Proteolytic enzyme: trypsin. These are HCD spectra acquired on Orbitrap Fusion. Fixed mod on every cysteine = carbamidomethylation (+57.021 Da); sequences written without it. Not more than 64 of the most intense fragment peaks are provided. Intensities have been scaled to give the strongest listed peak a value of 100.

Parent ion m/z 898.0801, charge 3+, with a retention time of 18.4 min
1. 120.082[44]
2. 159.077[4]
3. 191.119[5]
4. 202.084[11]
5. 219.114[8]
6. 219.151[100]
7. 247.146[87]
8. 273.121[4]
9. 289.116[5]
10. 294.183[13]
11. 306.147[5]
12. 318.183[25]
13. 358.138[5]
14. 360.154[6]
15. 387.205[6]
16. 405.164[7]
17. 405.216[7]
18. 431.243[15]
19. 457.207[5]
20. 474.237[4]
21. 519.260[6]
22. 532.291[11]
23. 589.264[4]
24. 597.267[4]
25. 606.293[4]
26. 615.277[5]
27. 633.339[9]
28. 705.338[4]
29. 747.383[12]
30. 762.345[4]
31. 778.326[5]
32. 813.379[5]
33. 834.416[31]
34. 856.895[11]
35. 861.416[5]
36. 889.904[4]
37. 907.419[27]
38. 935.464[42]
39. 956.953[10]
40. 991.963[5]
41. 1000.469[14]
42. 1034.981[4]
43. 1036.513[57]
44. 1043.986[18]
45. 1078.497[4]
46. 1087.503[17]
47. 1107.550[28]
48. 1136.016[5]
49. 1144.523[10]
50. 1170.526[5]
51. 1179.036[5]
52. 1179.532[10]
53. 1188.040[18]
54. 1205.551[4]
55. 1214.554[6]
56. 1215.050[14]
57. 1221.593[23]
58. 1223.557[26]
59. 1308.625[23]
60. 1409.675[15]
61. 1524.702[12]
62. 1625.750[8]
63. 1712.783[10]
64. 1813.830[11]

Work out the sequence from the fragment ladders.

At charge 3+, a precursor m/z of 898.0801 gives a neutral mass of 2691.218 Da.

The y series is read from the C-terminus and starts from water plus a proton (19.018):
y2 294.183: +275.165 = a gap that fits F + K (order open)
y3 431.243: +137.060 = H
y4 532.291: +101.048 = T
y5 633.339: +101.048 = T
y6 747.383: +114.044 = N
y7 834.416: +87.033 = S
y8 935.464: +101.048 = T
y9 1036.513: +101.049 = T
y10 1107.550: +71.037 = A
y11 1221.593: +114.043 = N
y12 1308.625: +87.032 = S
y13 1409.675: +101.050 = T
y14 1524.702: +115.027 = D
y15 1625.750: +101.048 = T
y16 1712.783: +87.033 = S
y17 1813.830: +101.047 = T
Step from the last y ion to MH+: 878.40 = an open gap

From a start of one proton (1.007), the b ions read from the N-terminal end:
b2 247.146: +246.139 = a gap that fits F + V (order open)
b3 318.183: +71.037 = A
b4 405.216: +87.033 = S
b5 519.260: +114.044 = N
b6 606.293: +87.033 = S

b 606.293 plus y 1813.830 differs from the neutral mass plus two protons by 273.11 = a gap that fits C(+57.02) + L/I, or S + W (order open)

What the steps support is [246.139]ASNS[273.11]TSTDTSNATTSNTTH[275.165]; they leave the rest open.

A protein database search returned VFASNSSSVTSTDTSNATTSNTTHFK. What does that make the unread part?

246.139 = VF (calculated 246.137)
273.11 = SSV (calculated 273.132)
275.165 = FK (calculated 275.163)
Total: 2691.226 Da calculated, 2691.218 Da from the precursor.

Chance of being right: 99%
Identified fragments: immonium F 120.082 | AS internal 159.077 | FA-CO internal 191.119 | SN internal 202.084 | FA internal 219.114 | a2 219.151 | b2 247.146 | ASN internal 273.121 | SNS internal 289.116 | y2 294.183 | FAS internal 306.147 | b3 318.183 | ASNS internal 360.154 | b4-H2O 387.205 | TSTD internal 405.164 | b4 405.216 | y3 431.243 | b5 519.260 | y4 532.291 | b6-NH3 589.264 | b6 606.293 | y5 633.339 | y13^2 705.338 | y6 747.383 | b8-H2O 762.345 | y15^2 813.379 | y7 834.416 | y16^2 856.895 | b9-H2O 861.416 | y17^2 907.419 | y8 935.464 | y18^2 956.953 | y19-NH3^2 991.963 | y19^2 1000.469 | y20-H2O^2 1034.981 | y9 1036.513 | y20^2 1043.986 | y21-H2O^2 1078.497 | y21^2 1087.503 | y10 1107.550 | y22-NH3^2 1136.016 | y22^2 1144.523 | y23-H2O^2 1179.036 | y23-NH3^2 1179.532 | y23^2 1188.040 | y24-H2O^2 1214.554 | y24-NH3^2 1215.050 | y11 1221.593 | y24^2 1223.557 | y12 1308.625 | y13 1409.675 | y14 1524.702 | y15 1625.750 | y16 1712.783 | y17 1813.830